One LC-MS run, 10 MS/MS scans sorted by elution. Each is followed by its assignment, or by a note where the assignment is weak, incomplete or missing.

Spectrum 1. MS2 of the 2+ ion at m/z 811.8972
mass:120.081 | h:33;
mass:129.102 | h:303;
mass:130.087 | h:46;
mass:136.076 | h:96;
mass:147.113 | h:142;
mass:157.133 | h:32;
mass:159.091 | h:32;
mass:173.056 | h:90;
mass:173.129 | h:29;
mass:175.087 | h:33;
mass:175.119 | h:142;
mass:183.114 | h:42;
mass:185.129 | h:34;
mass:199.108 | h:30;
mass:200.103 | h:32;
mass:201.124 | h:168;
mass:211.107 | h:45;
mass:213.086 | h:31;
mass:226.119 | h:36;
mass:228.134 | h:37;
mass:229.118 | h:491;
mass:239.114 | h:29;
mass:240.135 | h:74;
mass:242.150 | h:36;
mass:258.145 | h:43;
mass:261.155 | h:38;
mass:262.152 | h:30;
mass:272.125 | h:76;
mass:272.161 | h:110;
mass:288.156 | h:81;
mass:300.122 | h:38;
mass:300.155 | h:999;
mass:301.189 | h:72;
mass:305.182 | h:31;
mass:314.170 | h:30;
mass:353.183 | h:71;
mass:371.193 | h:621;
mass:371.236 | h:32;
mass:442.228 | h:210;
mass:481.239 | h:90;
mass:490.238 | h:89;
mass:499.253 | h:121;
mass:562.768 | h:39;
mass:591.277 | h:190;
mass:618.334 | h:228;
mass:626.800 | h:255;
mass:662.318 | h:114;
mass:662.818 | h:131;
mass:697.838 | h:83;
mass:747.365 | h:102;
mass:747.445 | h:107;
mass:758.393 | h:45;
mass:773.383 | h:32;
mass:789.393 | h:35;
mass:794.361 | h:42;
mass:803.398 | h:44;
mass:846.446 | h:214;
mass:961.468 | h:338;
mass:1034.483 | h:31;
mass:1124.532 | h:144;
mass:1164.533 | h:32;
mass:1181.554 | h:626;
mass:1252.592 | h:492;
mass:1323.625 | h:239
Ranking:
1. (+27.99)-SLAAAGYDVEKNNSR: highly likely
Matched peaks:
- 300.16: b3
- 1181.55: y10
- 371.19: b4
- 1252.59: y11
- 229.12: b2
- 961.47: y8
- 626.80: y11^2+
- 1323.63: y12
- 618.33: y5
- 846.45: y7
- 442.23: b5
- 591.28: y10^2+
- 201.12: a2
- 1124.53: y9
- 175.12: y1
- 499.25: b6
- 662.32: b7
- 272.16: a3
- 136.08: Imm-Y
- 481.24: y8^2+
- 490.24: y4
- 697.84: y13^2+
- 240.14: int EK-H2O
- 353.18: b4-H2O
- 211.11: b2-H2O
- 258.15: int EK
- 562.77: y9^2+
- 185.13: int LA
- 1164.53: y10-NH3
- 157.13: int LA-CO
- 200.10: int AAG
- 262.15: y2

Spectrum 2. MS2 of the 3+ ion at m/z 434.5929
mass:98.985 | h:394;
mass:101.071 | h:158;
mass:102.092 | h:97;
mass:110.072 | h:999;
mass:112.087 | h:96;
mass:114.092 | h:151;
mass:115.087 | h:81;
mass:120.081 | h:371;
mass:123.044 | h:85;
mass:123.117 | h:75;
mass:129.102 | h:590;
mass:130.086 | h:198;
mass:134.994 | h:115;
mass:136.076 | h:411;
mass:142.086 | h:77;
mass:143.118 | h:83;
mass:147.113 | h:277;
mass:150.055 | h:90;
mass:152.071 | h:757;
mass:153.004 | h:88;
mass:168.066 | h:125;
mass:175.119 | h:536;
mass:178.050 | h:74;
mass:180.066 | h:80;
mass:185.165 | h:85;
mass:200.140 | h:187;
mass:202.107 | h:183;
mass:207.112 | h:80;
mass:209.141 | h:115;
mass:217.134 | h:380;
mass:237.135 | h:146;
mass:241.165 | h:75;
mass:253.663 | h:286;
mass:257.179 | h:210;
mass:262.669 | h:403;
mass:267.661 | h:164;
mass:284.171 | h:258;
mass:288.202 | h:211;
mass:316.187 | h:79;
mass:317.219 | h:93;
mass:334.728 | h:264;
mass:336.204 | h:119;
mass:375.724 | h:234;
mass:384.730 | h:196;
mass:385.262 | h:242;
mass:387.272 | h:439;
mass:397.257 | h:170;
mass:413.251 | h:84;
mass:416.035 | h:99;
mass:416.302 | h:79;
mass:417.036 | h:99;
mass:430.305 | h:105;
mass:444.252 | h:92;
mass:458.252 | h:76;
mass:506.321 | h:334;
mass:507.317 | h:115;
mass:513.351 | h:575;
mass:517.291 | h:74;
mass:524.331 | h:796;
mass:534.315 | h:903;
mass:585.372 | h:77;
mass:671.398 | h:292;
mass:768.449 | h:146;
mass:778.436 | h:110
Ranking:
1. (+27.99)-VRLHPFHVIR: more likely than not
Matched peaks:
- 110.07: Imm-H
- 534.32: b4
- 524.33: y4
- 175.12: y1
- 387.27: y3
- 262.67: y4^2+
- 120.08: Imm-F
- 506.32: y4-H2O
- 671.40: y5
- 284.17: b2
- 288.20: y2
- 384.73: y6^2+
- 397.26: b3
- 267.66: b4^2+
- 237.14: int HV
- 768.45: y6
- 336.20: y5^2+
- 209.14: int HV-CO
- 778.44: b6
- 112.09: Imm-R-NH3
- 316.19: b5^2+
- 458.25: b7^2+
- 517.29: b4-NH3

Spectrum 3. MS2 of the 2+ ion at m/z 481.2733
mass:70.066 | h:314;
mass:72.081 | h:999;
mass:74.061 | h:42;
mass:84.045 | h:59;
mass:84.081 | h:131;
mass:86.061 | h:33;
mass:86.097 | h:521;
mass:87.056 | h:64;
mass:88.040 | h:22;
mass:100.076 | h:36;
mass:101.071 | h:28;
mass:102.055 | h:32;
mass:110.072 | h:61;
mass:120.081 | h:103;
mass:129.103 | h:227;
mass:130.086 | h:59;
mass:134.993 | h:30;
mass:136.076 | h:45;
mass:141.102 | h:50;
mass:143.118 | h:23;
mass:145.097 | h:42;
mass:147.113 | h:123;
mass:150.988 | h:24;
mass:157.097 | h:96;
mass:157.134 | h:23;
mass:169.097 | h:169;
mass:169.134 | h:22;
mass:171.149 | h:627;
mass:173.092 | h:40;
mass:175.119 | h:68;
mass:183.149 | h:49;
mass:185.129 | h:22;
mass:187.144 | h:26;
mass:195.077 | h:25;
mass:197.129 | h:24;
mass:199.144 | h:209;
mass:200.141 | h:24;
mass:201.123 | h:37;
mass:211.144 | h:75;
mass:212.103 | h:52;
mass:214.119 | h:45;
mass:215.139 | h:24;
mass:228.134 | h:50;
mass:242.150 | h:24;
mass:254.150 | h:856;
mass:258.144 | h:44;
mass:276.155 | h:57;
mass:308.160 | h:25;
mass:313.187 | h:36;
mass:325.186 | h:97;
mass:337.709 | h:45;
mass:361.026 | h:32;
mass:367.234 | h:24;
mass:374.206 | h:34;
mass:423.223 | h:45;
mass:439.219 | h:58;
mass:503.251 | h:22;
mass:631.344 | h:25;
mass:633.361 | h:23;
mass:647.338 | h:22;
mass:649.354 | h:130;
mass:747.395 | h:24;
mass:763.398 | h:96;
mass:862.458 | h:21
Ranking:
1. VVNP(+15.99)LFEK: more likely than not
Matched peaks:
- 72.08: Imm-V
- 171.15: a2
- 86.10: Imm-L/I
- 70.07: Imm-P
- 129.10: y1-H2O
- 199.14: b2
- 84.08: Imm-K-NH3
- 649.35: y5
- 147.11: y1
- 120.08: Imm-F
- 763.40: y6
- 87.06: Imm-N
- 130.09: y1-NH3
- 84.05: Imm-E-H2O
- 276.16: y2
- 423.22: y3
- 214.12: int VN
- 258.14: y2-H2O
- 313.19: b3
- 374.21: int P(+15.99)LF
- 102.06: Imm-E
- 631.34: y5-H2O
- 503.25: int P(+15.99)LFE
- 862.46: y7

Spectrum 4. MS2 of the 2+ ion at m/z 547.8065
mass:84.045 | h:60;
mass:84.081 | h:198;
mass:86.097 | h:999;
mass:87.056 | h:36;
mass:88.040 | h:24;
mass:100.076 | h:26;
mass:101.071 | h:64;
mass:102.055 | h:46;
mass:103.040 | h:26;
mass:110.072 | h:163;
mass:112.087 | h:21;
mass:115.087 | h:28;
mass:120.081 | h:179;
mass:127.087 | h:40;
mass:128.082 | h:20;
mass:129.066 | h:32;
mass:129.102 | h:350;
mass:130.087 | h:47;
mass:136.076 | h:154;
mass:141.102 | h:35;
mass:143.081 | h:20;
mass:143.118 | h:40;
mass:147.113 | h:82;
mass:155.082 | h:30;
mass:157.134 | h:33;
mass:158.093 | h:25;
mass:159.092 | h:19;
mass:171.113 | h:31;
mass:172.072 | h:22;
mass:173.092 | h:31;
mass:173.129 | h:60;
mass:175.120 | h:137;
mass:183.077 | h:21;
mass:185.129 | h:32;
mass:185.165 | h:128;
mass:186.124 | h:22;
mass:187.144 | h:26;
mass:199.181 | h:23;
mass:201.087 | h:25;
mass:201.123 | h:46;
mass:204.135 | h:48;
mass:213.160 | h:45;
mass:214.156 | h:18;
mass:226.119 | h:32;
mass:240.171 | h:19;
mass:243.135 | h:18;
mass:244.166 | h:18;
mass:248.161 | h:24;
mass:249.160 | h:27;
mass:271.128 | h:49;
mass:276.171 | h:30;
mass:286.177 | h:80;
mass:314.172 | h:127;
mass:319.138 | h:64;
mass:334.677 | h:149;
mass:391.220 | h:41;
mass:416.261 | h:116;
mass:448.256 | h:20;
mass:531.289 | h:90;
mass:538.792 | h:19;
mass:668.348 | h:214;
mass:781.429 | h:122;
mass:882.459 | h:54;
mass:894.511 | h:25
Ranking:
1. (+27.99)-TALIHDGLAR: highly likely
Matched peaks:
- 86.10: Imm-L/I
- 668.35: y6
- 110.07: Imm-H
- 334.68: y6^2+
- 175.12: y1
- 314.17: b3
- 781.43: y7
- 416.26: y4
- 531.29: y5
- 286.18: a3
- 102.06: a1
- 391.22: y7^2+
- 143.12: int GL-CO
- 157.13: int AL-CO
- 185.13: int AL
- 173.09: a2
- 171.11: int GL
- 158.09: y1-NH3
- 894.51: y8
- 201.09: b2
- 88.04: Imm-D
- 112.09: Imm-R-NH3
- 183.08: b2-H2O
- 538.79: precursor-H2O^2+

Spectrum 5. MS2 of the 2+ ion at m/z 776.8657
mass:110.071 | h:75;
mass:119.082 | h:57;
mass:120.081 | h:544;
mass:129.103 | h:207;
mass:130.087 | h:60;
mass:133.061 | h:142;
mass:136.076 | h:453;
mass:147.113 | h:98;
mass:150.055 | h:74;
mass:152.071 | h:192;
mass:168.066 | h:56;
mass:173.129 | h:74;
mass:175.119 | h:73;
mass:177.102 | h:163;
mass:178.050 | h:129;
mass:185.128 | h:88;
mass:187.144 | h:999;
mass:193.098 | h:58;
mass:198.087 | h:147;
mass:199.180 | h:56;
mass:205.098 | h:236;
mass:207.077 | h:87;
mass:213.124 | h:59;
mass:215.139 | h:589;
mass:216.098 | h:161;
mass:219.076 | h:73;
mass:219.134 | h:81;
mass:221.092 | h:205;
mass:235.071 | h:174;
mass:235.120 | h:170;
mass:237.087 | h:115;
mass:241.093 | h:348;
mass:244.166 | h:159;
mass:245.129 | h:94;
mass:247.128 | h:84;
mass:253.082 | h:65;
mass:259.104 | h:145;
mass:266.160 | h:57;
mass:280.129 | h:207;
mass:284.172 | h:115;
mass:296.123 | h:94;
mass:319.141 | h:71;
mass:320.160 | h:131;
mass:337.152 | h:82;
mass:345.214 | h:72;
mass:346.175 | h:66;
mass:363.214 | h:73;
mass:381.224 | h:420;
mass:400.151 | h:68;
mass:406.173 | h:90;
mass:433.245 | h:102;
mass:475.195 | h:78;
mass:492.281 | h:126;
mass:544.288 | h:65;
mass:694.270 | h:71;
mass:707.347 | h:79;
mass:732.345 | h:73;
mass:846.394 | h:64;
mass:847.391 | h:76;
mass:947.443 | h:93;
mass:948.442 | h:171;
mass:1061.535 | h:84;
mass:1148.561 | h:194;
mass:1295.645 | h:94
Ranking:
1. (+43.01)-SQFSLTNGMYPHK: highly likely
Matched peaks:
- 120.08: Imm-F
- 136.08: Imm-Y
- 381.22: y3
- 241.09: b2-H2O
- 129.10: y1-H2O
- 259.10: b2
- 284.17: y2
- 147.11: y1
- 947.44: y8
- 406.17: b3
- 475.20: b4-H2O
- 110.07: Imm-H
- 363.21: y3-H2O
- 732.35: y6
- 544.29: y4
- 846.39: y7
- 130.09: y1-NH3
- 266.16: y2-H2O

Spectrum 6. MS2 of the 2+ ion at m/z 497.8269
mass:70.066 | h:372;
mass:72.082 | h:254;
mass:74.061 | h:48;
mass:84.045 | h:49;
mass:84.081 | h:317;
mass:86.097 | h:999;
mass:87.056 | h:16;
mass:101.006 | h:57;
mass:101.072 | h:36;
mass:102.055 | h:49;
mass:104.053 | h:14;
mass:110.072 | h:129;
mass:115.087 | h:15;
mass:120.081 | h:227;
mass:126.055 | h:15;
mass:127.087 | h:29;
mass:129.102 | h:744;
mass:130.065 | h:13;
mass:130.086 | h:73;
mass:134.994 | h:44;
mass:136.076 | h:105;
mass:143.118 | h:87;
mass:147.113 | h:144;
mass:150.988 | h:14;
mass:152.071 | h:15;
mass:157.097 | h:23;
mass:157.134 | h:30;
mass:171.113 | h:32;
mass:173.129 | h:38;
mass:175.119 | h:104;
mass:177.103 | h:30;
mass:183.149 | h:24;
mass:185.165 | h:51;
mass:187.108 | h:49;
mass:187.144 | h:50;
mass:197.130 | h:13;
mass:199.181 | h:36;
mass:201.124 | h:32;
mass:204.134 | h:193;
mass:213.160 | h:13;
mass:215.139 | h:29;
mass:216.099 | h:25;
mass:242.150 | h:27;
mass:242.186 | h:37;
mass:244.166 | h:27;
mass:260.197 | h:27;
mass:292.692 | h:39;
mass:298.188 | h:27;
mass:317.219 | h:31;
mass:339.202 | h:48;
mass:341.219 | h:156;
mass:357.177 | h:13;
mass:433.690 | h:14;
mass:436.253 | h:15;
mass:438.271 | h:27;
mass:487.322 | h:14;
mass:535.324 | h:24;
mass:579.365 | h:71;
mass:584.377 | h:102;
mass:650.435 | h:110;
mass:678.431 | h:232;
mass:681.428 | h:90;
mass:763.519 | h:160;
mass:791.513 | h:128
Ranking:
1. (+27.99)-LRPIAVIKG: more likely than not
Matched peaks:
- 86.10: Imm-L/I
- 70.07: Imm-P
- 84.08: Imm-K-NH3
- 72.08: Imm-V
- 678.43: b6
- 204.13: y2
- 763.52: a7
- 791.51: b7
- 650.44: a6
- 579.37: b5
- 187.11: y2-NH3
- 317.22: y3
- 298.19: b2
- 244.17: y5^2+
- 487.32: y5

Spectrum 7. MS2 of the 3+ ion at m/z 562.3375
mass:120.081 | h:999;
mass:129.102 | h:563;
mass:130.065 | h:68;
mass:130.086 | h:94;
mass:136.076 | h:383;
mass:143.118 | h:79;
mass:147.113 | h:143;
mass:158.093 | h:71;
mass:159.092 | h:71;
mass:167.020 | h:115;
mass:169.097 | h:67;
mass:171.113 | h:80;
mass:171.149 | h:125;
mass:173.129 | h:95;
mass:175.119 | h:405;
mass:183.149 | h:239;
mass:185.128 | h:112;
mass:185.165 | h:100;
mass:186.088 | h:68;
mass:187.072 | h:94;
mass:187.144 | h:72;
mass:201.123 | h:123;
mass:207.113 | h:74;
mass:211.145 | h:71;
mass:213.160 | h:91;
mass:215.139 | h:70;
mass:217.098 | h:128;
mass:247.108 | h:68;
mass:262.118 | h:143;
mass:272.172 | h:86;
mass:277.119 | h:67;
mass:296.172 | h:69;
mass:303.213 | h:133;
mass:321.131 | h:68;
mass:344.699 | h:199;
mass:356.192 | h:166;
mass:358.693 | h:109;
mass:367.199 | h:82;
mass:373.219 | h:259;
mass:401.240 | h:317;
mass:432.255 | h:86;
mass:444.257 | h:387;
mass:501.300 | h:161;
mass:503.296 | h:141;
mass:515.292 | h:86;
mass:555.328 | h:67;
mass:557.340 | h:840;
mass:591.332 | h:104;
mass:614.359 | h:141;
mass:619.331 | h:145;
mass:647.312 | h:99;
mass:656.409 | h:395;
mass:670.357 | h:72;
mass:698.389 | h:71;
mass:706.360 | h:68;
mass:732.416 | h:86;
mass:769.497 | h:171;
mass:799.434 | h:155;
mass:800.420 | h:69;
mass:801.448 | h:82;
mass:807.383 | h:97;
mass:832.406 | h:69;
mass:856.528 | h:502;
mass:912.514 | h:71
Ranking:
1. (+43.01)-RKQYPISLVLAPTR: about even
2. RK(+43.01)QYPISLVLAPTR: less likely
Matched peaks, taking the likeliest candidate:
- 557.34: y5
- 856.53: y8
- 175.12: y1
- 656.41: y6
- 444.26: y4
- 136.08: Imm-Y
- 373.22: y3
- 769.50: y7
- 356.19: y3-NH3
- 619.33: b4
- 358.69: b5^2+
- 591.33: a4
- 515.29: b8^2+
- 158.09: y1-NH3

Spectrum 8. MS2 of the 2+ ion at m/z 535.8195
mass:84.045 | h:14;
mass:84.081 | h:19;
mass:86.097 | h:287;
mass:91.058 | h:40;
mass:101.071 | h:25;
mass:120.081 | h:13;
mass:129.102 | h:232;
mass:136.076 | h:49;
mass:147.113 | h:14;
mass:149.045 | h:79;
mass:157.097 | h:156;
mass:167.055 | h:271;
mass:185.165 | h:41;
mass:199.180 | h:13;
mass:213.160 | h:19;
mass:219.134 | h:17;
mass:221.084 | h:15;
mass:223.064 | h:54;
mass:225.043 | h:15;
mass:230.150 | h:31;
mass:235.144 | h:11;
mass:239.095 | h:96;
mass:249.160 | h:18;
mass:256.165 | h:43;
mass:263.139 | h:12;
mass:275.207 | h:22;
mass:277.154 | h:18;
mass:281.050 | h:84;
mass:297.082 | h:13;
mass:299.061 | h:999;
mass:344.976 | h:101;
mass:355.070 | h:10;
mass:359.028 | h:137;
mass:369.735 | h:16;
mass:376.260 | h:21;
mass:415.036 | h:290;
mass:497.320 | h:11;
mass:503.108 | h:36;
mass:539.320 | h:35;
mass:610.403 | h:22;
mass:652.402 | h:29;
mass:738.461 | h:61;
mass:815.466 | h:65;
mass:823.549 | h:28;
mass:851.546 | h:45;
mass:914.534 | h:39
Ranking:
1. (+43.01)-IVYLYTKK: more likely than not
Matched peaks:
- 86.10: Imm-L/I
- 129.10: a1
- 157.10: b1
- 815.47: y6
- 136.08: Imm-Y
- 256.17: b2
- 914.53: y7
- 539.32: y4
- 652.40: y5
- 275.21: y2
- 84.08: Imm-K-NH3
- 147.11: y1

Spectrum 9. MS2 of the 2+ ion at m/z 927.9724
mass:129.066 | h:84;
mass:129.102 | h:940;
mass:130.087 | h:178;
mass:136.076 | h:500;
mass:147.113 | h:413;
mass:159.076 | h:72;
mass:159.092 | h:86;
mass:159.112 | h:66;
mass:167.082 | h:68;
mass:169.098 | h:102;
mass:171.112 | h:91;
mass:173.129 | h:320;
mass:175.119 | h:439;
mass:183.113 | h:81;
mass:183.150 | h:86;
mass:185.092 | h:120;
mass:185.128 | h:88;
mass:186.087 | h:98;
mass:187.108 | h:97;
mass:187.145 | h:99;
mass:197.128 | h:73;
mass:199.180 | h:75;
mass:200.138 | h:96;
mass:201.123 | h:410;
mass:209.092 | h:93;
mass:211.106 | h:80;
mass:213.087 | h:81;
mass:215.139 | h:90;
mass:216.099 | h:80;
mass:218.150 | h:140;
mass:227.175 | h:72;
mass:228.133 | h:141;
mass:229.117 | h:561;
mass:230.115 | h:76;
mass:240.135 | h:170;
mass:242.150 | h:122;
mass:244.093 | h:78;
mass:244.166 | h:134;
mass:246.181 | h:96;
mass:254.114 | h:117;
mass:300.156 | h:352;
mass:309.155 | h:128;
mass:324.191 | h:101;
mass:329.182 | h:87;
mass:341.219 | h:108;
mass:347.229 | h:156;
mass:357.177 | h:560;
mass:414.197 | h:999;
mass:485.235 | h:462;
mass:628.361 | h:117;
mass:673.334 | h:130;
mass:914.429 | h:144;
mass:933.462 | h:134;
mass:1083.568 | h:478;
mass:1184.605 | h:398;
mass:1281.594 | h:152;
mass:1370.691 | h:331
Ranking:
1. (+27.99)-TVAGGAWTYNTTSAVTVK: highly likely
Matched peaks:
- 414.20: b5
- 129.10: y1-H2O
- 229.12: b2
- 357.18: b4
- 136.08: Imm-Y
- 1083.57: y10
- 485.24: b6
- 147.11: y1
- 201.12: a2
- 1184.61: y11
- 300.16: b3
- 1370.69: y12
- 130.09: y1-NH3
- 347.23: y3
- 228.13: int VAG
- 186.09: int AGG
- 246.18: y2
- 171.11: int VA
- 329.18: a4
- 159.09: Imm-W
- 129.07: int AG
- 211.11: b2-H2O
- 216.10: int NT
- 159.08: int SA

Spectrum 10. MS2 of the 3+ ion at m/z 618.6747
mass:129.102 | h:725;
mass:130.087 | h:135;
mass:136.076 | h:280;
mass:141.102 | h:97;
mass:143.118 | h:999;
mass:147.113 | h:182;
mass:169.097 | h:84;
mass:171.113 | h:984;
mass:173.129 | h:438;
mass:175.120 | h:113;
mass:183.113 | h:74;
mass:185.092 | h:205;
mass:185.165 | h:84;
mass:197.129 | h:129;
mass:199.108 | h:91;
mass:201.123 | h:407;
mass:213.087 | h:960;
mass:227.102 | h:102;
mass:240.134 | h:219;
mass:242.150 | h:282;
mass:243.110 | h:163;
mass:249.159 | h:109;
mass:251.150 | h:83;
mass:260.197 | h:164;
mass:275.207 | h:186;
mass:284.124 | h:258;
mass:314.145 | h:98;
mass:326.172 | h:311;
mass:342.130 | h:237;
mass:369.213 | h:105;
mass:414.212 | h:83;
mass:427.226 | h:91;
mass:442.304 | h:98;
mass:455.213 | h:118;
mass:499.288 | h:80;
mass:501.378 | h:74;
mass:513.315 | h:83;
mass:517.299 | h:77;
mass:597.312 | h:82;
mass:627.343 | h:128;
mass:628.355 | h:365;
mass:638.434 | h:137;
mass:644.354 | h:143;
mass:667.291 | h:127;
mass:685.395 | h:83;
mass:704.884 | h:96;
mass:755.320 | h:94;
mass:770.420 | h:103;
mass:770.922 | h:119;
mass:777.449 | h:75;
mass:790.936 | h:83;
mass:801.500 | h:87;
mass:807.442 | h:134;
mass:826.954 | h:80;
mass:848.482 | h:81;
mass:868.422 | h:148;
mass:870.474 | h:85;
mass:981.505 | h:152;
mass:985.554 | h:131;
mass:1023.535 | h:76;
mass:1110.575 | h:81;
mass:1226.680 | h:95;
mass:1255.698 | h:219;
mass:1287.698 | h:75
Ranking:
1. ISINQALQHAFIQEKI picked at isotope +1: highly likely
Matched peaks:
- 173.13: a2
- 201.12: b2
- 260.20: y2
- 985.55: y8
- 627.34: b6
- 770.92: y13^2+ M+1
- 770.42: y13^2+
- 704.88: y12-NH3^2+
- 1226.68: y10
- 870.47: y15^2+
- 848.48: y7
- 499.29: y4-H2O
- 826.95: y14^2+
- 517.30: y4
- 777.45: y6
- 183.11: b2-H2O

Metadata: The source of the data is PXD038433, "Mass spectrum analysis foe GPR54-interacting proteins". The sample derives from Mus musculus. Anti-Gpr54 co-IP from RAW264.7 whole-cell lysates; on-bead urea/DTT/iodoacetamide, trypsin digestion; nanoLC C18 (15 cm MagicC18) 100 min acetonitrile gradient; Q Exactive data-dependent top-10 MS/MS; Proteome Discoverer label-free search. Sample conditions: strain: RAW264.7; material: macrophage cell line whole-cell lysate; time: 20 minutes; extract: anti-Gpr54 immunoprecipitation, on-bead tryptic digest. Proteolysis: trypsin. Fragmentation by HCD; spectra measured on Q Exactive.